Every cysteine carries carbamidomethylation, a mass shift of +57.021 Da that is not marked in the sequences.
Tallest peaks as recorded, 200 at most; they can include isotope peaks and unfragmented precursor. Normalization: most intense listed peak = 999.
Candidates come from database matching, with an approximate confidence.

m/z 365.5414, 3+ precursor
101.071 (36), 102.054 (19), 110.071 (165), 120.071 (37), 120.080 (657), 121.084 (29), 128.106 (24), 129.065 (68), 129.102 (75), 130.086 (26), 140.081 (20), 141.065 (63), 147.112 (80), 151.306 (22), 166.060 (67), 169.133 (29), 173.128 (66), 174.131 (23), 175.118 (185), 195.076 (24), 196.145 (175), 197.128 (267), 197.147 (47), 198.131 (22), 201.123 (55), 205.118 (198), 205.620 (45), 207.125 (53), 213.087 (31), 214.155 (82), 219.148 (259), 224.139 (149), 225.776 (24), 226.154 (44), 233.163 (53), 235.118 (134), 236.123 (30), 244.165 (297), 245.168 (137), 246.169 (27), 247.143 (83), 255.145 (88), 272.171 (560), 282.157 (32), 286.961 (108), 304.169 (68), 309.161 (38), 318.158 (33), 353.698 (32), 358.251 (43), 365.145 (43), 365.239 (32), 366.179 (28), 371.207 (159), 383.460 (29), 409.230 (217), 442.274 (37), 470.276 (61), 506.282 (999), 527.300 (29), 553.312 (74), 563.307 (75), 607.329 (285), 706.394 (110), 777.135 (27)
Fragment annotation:
  175.118 y1 +R
  272.171 y2 +P
  409.230 y3 +H
  205.118 y3²⁺
  506.282 y4 +P
  607.329 y5 +T
  304.169 y5²⁺
  706.394 y6 +V
  353.698 y6²⁺
  255.145 y2-NH3
  224.139 b2-H2O
  371.207 b3-H2O
  470.276 b4-H2O
  101.071 a1
  214.155 a2
  173.128 int(VT-CO)
  201.123 int(VT)
  207.125 int(PH-CO)
  219.148 int(FV-CO)
  235.118 int(PH)
  247.143 int(FV)
  110.071 H immonium
  120.080 F immonium
  121.084 F immonium iso1
  205.620 y3²⁺ iso1
  236.123 int(PH) iso1
Top candidate: QLFVTPHPR
How sure: secure
Elemental formula: C51H79N15O12
Monoisotopic mass: 1093.6033 Da
Explained intensity: 67%
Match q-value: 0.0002

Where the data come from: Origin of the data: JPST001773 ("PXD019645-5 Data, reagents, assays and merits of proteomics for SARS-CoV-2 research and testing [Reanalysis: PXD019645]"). The proteins were cleaved with trypsin. The mass spectrometer used for acquisition was Orbitrap Fusion Lumos.